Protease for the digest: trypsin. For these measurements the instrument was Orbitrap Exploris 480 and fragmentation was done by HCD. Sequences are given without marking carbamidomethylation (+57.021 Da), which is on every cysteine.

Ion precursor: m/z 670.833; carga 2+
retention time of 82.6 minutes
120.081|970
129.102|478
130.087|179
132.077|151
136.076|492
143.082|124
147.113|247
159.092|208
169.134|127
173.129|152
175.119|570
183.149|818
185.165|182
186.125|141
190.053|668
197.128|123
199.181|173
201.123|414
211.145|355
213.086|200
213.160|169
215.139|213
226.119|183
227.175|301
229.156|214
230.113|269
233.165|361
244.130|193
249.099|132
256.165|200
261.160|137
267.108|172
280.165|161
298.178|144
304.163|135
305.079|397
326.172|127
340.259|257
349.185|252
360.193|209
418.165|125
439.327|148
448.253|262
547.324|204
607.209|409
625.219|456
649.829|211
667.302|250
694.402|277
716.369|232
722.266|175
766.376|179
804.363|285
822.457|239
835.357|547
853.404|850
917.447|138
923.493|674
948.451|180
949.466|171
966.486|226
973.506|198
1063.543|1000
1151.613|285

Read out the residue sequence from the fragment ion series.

Precursor: m/z 670.833; charge: 2+; neutral mass: 1339.651 Da.

Reading the y ions from the C-terminus, with water plus a proton (19.018) as the start:
y1 175.119: +156.101 = R
y3 349.185: +174.066 = a mass that would fit S + S
y4 448.253: +99.068 = V
y5 547.324: +99.071 = V
y7 822.457: +275.133 = a gap that could be F + Q, or K + M(+15.99)
y8 923.493: +101.036 = T
y10 1151.613: +228.120 = a gap that could be D + L/I, or E + V
Difference between MH+ and the last y ion: 189.05 = M(+15.99) with the terminal +42.01

Reading from the N-terminal end, the b series starts at a proton (1.007):
b1 190.053: +189.046 = M(+15.99) with the terminal +42.01
b2 305.079: +115.026 = D
b3 418.165: +113.086 = L/I

Together the steps give [Acetyl]-M[Oxidation]DLT[275.133]VV[174.066]R, with each open stretch written as its mass. I and L are not distinguished.

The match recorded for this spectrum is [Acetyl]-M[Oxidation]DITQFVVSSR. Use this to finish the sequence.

- QF: calculated 275.127, observed 275.133
- SS: calculated 174.064, observed 174.066
Its calculated mass is 1339.644 Da, and the precursor gives 1339.651.

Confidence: 99%
Peak annotations: {"120.081": "immonium F", "923.493": "y8", "190.053": "b1", "175.119": "y1", "305.079": "b2", "1151.613": "y10", "448.253": "y4", "349.185": "y3", "822.457": "y7", "547.324": "y5", "418.165": "b3"}